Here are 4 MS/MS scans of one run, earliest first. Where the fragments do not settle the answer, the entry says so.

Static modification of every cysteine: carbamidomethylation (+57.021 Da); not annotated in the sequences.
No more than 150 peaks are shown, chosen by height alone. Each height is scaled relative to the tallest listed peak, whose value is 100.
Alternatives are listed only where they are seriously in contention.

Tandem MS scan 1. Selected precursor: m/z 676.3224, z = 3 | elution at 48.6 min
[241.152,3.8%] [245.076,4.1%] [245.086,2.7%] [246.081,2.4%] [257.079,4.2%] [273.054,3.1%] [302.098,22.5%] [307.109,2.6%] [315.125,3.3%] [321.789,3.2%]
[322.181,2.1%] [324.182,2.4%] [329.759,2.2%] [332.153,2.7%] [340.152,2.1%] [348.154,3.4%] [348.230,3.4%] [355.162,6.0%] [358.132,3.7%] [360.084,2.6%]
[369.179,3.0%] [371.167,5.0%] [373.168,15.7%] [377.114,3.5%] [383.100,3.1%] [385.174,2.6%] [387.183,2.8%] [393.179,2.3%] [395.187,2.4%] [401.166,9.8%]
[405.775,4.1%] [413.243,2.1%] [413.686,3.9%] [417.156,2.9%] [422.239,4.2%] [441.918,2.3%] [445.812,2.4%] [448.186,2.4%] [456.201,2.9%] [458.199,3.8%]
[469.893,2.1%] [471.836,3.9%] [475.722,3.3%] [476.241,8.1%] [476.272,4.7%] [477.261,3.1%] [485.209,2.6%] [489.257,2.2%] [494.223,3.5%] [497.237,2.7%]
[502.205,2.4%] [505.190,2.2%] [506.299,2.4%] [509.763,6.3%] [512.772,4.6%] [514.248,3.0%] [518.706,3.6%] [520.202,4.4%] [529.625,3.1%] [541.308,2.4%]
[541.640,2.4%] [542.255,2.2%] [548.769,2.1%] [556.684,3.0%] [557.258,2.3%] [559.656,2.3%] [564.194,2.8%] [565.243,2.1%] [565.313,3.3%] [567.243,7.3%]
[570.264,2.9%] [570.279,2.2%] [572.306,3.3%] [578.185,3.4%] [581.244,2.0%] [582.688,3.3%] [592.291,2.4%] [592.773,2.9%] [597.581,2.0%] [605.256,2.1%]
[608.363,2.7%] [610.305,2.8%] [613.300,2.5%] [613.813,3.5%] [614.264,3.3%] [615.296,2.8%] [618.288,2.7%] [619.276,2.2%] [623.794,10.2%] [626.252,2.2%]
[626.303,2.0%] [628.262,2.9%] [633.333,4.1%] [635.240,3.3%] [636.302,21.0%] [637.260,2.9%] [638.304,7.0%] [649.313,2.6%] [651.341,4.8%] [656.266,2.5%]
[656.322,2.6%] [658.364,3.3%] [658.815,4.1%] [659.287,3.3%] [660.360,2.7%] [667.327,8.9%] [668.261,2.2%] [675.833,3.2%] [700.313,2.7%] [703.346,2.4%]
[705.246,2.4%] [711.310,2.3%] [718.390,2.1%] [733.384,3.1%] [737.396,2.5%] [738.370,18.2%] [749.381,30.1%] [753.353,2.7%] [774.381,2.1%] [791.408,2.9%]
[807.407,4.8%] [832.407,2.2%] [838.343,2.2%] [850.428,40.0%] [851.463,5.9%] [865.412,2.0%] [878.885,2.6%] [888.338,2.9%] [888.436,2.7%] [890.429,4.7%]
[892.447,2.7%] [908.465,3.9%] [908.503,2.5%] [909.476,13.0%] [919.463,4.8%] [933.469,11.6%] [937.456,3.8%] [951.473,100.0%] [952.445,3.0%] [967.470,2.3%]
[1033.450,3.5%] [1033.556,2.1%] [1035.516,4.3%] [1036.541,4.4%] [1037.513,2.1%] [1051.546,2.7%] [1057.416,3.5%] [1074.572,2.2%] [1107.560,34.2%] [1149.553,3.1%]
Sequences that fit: no peptide assigned

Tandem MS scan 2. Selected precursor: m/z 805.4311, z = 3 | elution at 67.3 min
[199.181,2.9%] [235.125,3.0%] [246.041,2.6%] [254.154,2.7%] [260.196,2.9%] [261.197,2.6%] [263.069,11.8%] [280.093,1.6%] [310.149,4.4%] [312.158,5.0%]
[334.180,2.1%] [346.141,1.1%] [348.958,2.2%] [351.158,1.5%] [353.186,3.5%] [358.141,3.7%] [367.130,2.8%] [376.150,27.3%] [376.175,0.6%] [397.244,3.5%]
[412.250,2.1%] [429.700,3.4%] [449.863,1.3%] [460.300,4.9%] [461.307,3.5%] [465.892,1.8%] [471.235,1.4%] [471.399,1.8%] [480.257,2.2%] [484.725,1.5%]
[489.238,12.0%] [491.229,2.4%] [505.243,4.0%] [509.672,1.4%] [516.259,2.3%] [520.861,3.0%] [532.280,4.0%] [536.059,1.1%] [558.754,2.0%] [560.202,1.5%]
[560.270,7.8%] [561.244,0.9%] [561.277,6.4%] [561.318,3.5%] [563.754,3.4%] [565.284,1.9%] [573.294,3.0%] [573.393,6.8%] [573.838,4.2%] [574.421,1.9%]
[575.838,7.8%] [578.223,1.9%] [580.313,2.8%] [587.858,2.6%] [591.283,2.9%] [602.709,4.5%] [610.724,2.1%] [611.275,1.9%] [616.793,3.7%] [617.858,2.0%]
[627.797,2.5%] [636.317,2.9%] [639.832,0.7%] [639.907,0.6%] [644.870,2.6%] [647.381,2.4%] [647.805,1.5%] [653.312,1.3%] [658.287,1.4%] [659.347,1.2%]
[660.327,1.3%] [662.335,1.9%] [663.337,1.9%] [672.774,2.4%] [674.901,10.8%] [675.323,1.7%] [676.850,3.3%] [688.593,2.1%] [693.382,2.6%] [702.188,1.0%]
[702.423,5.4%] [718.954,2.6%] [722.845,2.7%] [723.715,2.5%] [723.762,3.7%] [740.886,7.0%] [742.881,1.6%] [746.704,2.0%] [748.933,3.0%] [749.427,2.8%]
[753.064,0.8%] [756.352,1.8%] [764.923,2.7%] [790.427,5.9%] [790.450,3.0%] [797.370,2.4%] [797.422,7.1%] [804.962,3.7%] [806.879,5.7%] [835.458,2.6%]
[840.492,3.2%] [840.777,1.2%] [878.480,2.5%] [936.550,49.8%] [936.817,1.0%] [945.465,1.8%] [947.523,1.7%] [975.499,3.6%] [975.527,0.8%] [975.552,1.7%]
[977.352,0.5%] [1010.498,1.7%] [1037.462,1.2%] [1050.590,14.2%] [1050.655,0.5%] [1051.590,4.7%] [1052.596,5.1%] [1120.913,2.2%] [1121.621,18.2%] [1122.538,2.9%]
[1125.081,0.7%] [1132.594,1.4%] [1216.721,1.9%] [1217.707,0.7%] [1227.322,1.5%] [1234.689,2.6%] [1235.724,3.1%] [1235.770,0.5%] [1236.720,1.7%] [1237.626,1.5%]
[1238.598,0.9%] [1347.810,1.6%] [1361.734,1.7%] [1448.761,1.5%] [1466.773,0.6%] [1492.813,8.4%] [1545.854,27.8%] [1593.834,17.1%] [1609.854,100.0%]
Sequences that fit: no peptide assigned

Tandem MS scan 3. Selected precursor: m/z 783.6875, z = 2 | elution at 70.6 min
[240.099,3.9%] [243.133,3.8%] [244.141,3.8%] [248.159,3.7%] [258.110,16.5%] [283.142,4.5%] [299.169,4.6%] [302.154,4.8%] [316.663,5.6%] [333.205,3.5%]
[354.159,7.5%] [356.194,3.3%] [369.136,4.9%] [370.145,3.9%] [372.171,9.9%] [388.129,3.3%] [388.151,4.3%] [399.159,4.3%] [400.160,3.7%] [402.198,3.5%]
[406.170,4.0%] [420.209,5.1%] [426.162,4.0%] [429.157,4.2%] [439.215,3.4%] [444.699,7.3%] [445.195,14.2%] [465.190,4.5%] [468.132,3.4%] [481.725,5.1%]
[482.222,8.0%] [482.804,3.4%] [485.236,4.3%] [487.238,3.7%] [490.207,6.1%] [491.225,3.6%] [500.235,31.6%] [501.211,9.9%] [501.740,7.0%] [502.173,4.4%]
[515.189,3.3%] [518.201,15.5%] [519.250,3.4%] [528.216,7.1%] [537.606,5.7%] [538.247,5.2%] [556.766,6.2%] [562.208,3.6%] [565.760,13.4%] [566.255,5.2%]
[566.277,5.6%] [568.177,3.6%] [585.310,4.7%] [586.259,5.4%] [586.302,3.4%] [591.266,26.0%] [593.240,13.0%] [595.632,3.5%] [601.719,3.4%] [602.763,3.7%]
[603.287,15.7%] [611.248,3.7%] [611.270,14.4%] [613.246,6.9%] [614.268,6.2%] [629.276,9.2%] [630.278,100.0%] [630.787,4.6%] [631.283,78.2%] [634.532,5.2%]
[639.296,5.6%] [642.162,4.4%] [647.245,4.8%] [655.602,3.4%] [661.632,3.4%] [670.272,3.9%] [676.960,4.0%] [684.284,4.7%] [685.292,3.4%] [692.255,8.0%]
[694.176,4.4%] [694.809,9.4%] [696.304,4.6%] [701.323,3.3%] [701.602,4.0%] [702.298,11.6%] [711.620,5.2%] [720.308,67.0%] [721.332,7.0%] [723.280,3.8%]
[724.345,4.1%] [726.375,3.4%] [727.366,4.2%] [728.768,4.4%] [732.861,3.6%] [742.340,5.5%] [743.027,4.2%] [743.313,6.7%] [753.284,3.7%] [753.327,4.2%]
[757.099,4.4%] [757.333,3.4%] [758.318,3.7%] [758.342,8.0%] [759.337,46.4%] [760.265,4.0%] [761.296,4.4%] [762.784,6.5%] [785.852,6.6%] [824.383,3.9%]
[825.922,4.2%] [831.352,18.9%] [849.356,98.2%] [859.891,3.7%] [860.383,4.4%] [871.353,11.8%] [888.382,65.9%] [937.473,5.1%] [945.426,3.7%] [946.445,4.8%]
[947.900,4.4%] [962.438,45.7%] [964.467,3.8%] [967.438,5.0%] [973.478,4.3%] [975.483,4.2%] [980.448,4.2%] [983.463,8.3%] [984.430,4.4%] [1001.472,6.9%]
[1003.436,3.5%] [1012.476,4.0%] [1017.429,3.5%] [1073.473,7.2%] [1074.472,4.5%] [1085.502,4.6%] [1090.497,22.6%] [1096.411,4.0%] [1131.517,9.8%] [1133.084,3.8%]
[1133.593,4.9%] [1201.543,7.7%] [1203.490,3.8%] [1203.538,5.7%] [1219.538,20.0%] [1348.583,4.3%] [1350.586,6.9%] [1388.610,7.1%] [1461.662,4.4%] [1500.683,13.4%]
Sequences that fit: unassigned

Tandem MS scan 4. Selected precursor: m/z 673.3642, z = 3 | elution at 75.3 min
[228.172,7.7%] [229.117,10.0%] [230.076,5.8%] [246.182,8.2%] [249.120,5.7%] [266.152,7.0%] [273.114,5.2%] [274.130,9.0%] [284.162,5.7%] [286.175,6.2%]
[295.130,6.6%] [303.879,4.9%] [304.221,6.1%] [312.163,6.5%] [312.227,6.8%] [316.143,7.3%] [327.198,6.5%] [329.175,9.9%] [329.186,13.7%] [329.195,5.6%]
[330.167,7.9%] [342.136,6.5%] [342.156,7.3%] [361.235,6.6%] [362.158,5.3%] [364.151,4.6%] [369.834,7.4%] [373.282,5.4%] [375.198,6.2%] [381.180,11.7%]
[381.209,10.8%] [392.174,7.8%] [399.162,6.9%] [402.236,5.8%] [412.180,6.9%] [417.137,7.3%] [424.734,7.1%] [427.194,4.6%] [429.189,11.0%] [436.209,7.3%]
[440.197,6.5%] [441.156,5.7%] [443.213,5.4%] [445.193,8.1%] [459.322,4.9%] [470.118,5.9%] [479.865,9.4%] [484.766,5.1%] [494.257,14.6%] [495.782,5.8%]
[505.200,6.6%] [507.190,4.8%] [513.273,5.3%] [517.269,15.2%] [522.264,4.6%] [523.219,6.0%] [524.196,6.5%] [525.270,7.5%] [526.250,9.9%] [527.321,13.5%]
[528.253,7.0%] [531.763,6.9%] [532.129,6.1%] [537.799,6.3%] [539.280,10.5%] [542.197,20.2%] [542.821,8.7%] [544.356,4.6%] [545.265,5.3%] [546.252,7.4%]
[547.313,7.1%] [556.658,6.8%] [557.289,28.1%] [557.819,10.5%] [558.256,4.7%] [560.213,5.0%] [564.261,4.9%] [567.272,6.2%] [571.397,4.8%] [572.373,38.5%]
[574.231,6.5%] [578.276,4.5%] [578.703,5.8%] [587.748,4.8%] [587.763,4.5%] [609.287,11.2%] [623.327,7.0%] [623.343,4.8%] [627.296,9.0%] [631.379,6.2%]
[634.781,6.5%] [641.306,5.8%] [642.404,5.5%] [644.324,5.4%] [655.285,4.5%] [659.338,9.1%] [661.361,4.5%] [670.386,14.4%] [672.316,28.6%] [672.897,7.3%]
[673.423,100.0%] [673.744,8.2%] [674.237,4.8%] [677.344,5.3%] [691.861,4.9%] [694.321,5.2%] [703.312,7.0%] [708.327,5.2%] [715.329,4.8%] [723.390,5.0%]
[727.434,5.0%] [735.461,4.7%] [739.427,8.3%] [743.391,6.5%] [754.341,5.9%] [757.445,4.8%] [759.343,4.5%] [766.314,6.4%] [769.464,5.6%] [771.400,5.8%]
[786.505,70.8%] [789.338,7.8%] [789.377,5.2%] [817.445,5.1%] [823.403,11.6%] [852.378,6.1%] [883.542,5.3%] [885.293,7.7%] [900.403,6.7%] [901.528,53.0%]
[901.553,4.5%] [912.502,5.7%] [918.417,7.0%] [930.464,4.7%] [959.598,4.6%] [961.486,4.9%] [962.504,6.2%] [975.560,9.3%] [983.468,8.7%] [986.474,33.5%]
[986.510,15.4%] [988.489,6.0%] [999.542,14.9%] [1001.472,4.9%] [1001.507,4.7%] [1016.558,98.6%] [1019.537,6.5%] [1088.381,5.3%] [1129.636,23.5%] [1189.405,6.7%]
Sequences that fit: no confident match

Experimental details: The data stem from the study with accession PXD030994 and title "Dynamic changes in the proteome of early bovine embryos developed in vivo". Sample from Bos taurus. Embryo pools lysed, reduced, alkylated and Trypsin/LysC digested with PreOmics iST kit; one embryo-equivalent (~300 ng) on Aurora C18 nanoLC column, 120 min gradient, timsTOF Pro DDA-PASEF; spectral counting quantification. Conditions of this sample: strain: Holstein (donor dams); material: pooled embryos; setting: developed in vivo; time: blastocyst. The protein sample was treated with trypsin for digestion. Spectra were acquired on timsTOF Pro.